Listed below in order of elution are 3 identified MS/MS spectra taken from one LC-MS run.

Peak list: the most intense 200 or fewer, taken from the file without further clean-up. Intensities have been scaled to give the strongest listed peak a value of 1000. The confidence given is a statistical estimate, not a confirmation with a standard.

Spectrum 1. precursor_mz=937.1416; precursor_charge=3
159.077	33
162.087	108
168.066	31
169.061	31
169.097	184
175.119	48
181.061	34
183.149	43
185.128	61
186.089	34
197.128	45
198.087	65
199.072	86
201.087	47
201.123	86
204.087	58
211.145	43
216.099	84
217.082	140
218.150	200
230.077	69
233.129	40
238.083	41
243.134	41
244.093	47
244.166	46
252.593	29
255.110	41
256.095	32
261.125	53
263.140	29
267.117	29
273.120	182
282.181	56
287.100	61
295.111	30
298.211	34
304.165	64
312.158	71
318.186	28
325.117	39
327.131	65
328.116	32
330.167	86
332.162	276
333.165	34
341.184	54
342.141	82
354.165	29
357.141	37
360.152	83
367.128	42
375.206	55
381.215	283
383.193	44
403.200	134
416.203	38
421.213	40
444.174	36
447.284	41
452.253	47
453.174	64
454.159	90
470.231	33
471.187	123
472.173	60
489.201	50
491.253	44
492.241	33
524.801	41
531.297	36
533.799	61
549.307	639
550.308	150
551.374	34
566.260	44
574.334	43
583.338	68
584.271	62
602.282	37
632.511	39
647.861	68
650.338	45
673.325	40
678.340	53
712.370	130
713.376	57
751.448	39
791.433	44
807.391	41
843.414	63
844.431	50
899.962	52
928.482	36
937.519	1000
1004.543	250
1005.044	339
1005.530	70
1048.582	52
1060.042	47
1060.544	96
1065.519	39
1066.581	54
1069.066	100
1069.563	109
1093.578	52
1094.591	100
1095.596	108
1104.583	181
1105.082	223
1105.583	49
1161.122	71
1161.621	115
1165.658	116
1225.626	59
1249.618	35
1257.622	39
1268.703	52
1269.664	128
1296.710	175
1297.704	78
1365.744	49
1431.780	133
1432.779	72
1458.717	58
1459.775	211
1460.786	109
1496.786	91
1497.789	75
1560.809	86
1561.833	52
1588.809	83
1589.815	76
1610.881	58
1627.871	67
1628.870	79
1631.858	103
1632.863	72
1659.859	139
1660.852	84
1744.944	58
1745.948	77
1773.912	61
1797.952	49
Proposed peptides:
  SGQSELAEPIAIRPTSETVMYPAYAK (confidence 0.95)
Modifications: none
Mass error: +0.9 ppm
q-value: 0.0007
Peaks accounted for: 201.123 -> y2-NH3 | 218.150 -> y2 | 255.110 -> b3-H2O | 256.095 -> b3-NH3 | 273.120 -> b3 | 282.181 -> int(PIA) | 312.158 -> int(SEL-H2O) | 330.167 -> int(SEL) | 332.162 -> int(YPA) | 333.165 -> int(YPA) iso1 | 342.141 -> b4-H2O | 360.152 -> b4 | 381.215 -> y3 | 403.200 -> int(PAYA) | 452.253 -> y4 | 471.187 -> b5-H2O | 472.173 -> b5-NH3 | 489.201 -> b5 | 549.307 -> y5 | 550.308 -> y5 iso1 | 584.271 -> b6-H2O | 602.282 -> b6 | 673.325 -> b7 | 712.370 -> y6 | 713.376 -> y6 iso1 | 807.391 -> y14++ | 843.414 -> y7 | 1004.543 -> y18++ | 1005.044 -> y18++ iso1 | 1060.042 -> y19-H2O++ | 1060.544 -> y19-NH3++ | 1065.519 -> b11-H2O | 1069.066 -> y19++ | 1069.563 -> y19++ iso1 | 1104.583 -> y20++ | 1105.082 -> y20++ iso1 | 1105.583 -> y20++ iso2 | 1161.122 -> y21++ | 1161.621 -> y21++ iso1 | 1225.626 -> y22++ | 1431.780 -> b14-H2O | 1432.779 -> b14-H2O iso1 | 1797.952 -> y16

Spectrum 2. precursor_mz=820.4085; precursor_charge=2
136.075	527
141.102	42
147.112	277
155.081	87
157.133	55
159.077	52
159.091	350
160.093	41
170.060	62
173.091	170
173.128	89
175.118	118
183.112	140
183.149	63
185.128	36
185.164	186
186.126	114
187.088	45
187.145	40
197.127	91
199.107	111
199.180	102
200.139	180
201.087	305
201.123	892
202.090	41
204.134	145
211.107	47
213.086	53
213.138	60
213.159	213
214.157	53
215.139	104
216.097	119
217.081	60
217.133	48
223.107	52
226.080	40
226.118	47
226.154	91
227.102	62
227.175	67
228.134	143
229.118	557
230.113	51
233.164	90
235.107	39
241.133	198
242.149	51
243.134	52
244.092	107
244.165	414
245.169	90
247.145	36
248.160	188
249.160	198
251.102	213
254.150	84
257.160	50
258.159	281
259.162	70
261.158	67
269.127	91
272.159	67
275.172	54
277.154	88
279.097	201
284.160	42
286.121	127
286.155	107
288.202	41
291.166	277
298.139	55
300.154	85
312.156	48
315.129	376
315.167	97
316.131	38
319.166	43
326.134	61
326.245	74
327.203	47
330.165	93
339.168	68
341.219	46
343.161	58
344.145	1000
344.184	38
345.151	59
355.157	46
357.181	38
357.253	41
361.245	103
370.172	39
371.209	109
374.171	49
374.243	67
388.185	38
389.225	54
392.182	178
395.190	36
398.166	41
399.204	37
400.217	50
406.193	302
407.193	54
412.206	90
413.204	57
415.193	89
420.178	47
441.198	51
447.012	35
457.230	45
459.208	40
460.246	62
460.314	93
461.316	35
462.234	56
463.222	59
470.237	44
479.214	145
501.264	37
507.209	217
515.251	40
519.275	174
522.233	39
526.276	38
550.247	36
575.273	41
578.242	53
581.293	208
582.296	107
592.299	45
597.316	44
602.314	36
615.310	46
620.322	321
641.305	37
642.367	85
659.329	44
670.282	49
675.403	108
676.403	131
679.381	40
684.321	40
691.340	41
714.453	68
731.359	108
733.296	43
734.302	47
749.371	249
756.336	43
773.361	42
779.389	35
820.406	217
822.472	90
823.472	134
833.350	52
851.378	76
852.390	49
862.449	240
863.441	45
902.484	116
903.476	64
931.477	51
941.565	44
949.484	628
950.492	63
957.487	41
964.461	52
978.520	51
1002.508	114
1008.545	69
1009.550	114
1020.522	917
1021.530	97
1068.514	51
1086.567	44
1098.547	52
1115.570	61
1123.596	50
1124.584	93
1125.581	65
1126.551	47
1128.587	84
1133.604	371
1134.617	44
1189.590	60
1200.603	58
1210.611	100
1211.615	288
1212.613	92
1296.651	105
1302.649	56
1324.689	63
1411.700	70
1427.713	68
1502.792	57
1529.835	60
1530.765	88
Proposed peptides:
  DLDYLASLETIDSGK (confidence 0.99)
Modifications: none
Mass error: +2.2 ppm
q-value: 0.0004
Peaks accounted for: 136.075 -> imm. Y | 147.112 -> y1 | 157.133 -> int(LA-CO) | 159.077 -> int(AS) | 185.128 -> int(LA) | 187.145 -> int(TI-CO) | 197.127 -> int(TI-H2O) | 201.123 -> a2 | 204.134 -> y2 | 211.107 -> b2-H2O | 215.139 -> int(TI) | 229.118 -> b2 | 243.134 -> int(LE) | 249.160 -> int(YL-CO) | 251.102 -> int(DY-CO) | 254.150 -> int(LAS-H2O) | 272.159 -> int(LAS) | 277.154 -> int(YL) | 279.097 -> int(DY) | 291.166 -> y3 | 312.156 -> int(SLE-H2O) | 326.134 -> b3-H2O | 330.165 -> int(SLE) | 344.145 -> b3 | 344.184 -> int(LET) | 345.151 -> b3 iso1 | 388.185 -> y4-H2O | 392.182 -> int(LDY) | 406.193 -> y4 | 407.193 -> y4 iso1 | 459.208 -> int(ETID) | 479.214 -> a4 | 501.264 -> y5-H2O | 507.209 -> b4 | 519.275 -> y5 | 602.314 -> y6-H2O | 620.322 -> y6 | 731.359 -> y7-H2O | 749.371 -> y7 | 820.406 -> precursor++ | 862.449 -> y8 | 931.477 -> y9-H2O | 949.484 -> y9 | 950.492 -> y9 iso1 | 1002.508 -> y10-H2O | 1020.522 -> y10 | 1021.530 -> y10 iso1 | 1133.604 -> y11 | 1296.651 -> y12 | 1411.700 -> y13

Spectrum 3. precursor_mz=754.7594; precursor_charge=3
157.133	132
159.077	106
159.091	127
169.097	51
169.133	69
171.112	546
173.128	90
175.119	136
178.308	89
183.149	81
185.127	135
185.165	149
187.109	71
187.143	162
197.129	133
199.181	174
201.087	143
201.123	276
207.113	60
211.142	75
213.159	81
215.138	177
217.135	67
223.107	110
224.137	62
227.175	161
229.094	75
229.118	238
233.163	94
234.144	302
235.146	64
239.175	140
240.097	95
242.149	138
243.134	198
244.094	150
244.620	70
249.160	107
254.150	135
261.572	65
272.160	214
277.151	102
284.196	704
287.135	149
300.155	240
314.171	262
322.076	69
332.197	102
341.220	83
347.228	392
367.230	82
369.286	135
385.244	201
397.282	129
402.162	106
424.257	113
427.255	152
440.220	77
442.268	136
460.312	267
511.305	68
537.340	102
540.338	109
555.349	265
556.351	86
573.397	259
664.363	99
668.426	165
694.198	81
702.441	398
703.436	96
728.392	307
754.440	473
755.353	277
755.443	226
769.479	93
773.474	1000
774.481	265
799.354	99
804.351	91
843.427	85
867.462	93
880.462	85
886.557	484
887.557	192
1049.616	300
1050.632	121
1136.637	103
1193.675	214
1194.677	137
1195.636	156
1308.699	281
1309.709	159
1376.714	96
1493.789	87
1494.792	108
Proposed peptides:
  VALITGITGQDGSYLAELLLSK (confidence 0.99)
Modifications: none
Mass error: +2.0 ppm
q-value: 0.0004
Peaks accounted for: 157.133 -> int(AL-CO) | 159.077 -> int(TG) | 171.112 -> b2 | 173.128 -> int(LS-CO) | 185.127 -> int(AL) | 187.143 -> int(IT-CO) | 197.129 -> int(IT-H2O) | 199.181 -> int(LI-CO) | 201.087 -> int(AE) | 201.123 -> int(LS) | 215.138 -> int(IT) | 227.175 -> int(LI) | 234.144 -> y2 | 235.146 -> y2 iso1 | 243.134 -> int(EL) | 244.094 -> int(QD) | 249.160 -> int(YL-CO) | 254.150 -> int(ITG-H2O) | 272.160 -> int(ITG) | 277.151 -> int(YL) | 284.196 -> b3 | 287.135 -> int(TGQ) | 314.171 -> int(LAE) | 347.228 -> y3 | 369.286 -> a4 | 385.244 -> int(LITG) | 397.282 -> b4 | 402.162 -> int(TGQD) | 427.255 -> int(LAEL) | 460.312 -> y4 | 537.340 -> b6-H2O | 555.349 -> b6 | 556.351 -> b6 iso1 | 573.397 -> y5 | 668.426 -> b7 | 702.441 -> y6 | 769.479 -> b8 | 773.474 -> y7 | 774.481 -> y7 iso1 | 886.557 -> y8 | 887.557 -> y8 iso1 | 1049.616 -> y9 | 1193.675 -> y11 | 1194.677 -> y11 iso1 | 1195.636 -> b13-H2O | 1308.699 -> y12 | 1309.709 -> y12 iso1 | 1493.789 -> y14 | 1494.792 -> y14 iso1

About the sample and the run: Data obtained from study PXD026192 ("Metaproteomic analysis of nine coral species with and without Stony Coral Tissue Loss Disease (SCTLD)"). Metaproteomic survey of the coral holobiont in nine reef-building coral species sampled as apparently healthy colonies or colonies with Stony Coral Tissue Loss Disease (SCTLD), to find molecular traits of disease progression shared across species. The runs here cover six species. Conditions of this sample: organism: Dichocoenia stokesii; material: coral nubbin (tissue with skeleton). Digestion: trypsin. Instrument of acquisition: Orbitrap Fusion Lumos.